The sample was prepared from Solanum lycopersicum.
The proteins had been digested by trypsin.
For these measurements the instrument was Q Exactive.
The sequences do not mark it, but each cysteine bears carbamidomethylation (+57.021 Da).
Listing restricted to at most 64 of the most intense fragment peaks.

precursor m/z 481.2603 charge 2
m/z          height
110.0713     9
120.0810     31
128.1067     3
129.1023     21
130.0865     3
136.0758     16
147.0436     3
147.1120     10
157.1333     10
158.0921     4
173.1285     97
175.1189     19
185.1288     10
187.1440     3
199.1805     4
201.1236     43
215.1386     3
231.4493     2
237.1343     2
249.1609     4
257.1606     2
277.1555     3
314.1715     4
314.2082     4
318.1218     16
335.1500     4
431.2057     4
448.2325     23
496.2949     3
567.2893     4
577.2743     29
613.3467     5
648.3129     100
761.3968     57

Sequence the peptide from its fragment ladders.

With m/z 481.2603 and charge 2+, the precursor has a neutral mass of 960.506 Da.

y ladder, read from the C-terminal end, beginning with water plus a proton (19.018):
y1 175.1189: +156.1011 = R
y2 335.1500: +160.0311 = C(+57.02)
y3 448.2325: +113.0825 = L/I
y4 577.2743: +129.0418 = E
y5 648.3129: +71.0386 = A
y6 761.3968: +113.0839 = L/I
Step from the last y ion to MH+: 200.12 = possibly L/I + S, or T + V

b series, N-terminal residue first, counted from a proton (1.007):
b2 201.1236: +200.1163 = possibly L/I + S, or T + V
b3 314.2082: +113.0846 = L/I

Partial sequence: [200.1163 Da]LAELCR. L = Leu or Ile.

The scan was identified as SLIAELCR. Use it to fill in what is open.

SL accounts for the 200.1163 gap (calc. 200.116).
Peptide mass: 960.506 Da (calculated).

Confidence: confident
Peak annotations:
ion	m/z
y1	175.1189
y2	335.1500
y3	448.2325
y4	577.2743
y5	648.3129
y6	761.3968
b2	201.1236
b3	314.2082
y1-NH3	158.0921
y2-NH3	318.1218
y3-NH3	431.2057
a2	173.1285
int IA-CO	157.1333
int IA	185.1288
int IAE	314.1715